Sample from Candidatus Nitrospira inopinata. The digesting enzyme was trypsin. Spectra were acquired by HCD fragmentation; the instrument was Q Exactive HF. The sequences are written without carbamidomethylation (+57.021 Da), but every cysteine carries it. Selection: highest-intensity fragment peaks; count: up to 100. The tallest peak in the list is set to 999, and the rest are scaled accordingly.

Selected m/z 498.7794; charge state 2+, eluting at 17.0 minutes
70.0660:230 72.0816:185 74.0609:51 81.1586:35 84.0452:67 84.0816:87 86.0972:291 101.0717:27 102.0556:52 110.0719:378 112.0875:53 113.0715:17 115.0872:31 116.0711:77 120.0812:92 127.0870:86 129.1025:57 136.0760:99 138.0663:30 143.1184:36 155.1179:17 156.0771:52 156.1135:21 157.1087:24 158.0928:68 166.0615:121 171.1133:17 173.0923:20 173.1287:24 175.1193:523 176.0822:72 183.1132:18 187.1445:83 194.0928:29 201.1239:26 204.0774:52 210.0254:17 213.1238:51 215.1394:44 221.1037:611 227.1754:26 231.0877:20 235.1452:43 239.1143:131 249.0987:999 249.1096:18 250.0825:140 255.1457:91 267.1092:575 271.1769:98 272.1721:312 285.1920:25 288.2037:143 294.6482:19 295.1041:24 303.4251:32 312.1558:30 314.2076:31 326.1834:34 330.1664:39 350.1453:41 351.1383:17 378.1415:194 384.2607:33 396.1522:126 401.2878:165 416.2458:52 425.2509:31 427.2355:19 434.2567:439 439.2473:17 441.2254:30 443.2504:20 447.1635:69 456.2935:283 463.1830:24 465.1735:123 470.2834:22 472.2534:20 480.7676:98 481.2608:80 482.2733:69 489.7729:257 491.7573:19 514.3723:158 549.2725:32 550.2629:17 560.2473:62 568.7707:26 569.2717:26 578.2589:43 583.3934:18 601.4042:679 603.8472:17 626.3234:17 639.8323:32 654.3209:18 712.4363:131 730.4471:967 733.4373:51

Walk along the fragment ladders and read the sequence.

The precursor at m/z 498.7794 with charge 2+ has a neutral mass of 995.544 Da.

y ions in order from the C-terminus, measured from water plus a proton (19.018):
y1 175.1193: +156.1015 = R
y2 288.2037: +113.0844 = L/I
y3 401.2878: +113.0841 = L/I
y4 514.3723: +113.0845 = L/I
y5 601.4042: +87.0319 = S
y6 730.4471: +129.0429 = E
What is left from the last y ion to MH+: 266.10 = a gap that could be E + H

The b ions, taken from the N-terminus, build up from a proton (1.007):
b2 267.1092: +266.1019 = a gap that could be E + H
b3 396.1522: +129.0430 = E

So far the sequence reads (266.1019 Da)ESLLLR, with masses in place of the unread parts. L = Leu or Ile.

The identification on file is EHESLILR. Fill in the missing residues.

266.1019 = EH (calculated 266.102)
Its calculated mass is 995.540 Da, and the precursor gives 995.544.

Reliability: 0.99
Assigned peaks: 249.0987 is b2-H2O+; 730.4471 is y6+; 601.4042 is y5+; 267.1092 is b2+; 175.1193 is y1+; 434.2567 is y7++; 110.0719 is immonium H; 86.0972 is immonium L/I; 489.7729 is prec-H2O++; 378.1415 is b3-H2O+; 401.2878 is y3+; 514.3723 is y4+; 288.2037 is y2+; 239.1143 is a2+; 712.4363 is y6-H2O+; 396.1522 is b3+; 465.1735 is b4-H2O+; 271.1769 is y2-NH3+; 158.0928 is y1-NH3+; 84.0452 is immonium E-H2O; 112.0875 is immonium R-NH3; 102.0556 is a1+; 578.2589 is b5-H2O+; 330.1664 is internal ESL; 384.2607 is y3-NH3+; 425.2509 is y7-H2O++; 314.2076 is internal SLI; 312.1558 is internal ESL-H2O; 227.1754 is internal LI; 201.1239 is internal SL; 173.1287 is internal SL-CO; 157.1087 is y1-H2O+; 443.2504 is internal ESLI; 183.1132 is internal SL-H2O; 583.3934 is y5-H2O+